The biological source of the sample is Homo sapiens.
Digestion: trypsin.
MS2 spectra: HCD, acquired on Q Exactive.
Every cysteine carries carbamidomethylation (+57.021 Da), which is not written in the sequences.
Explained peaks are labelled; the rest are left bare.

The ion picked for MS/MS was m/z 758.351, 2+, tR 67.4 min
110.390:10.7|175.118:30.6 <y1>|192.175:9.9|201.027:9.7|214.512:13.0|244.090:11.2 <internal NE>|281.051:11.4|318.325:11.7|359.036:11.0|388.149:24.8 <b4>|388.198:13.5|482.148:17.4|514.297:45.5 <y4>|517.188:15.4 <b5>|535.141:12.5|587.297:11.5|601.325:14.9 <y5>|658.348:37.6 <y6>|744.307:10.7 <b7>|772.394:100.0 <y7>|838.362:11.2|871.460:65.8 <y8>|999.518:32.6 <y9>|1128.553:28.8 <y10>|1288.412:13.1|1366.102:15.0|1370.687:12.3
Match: GSNEEQVNGSPLER (90%)
Modifications: none; Cleavages seen: 8 of 13; Observed mass: 1514.687 Da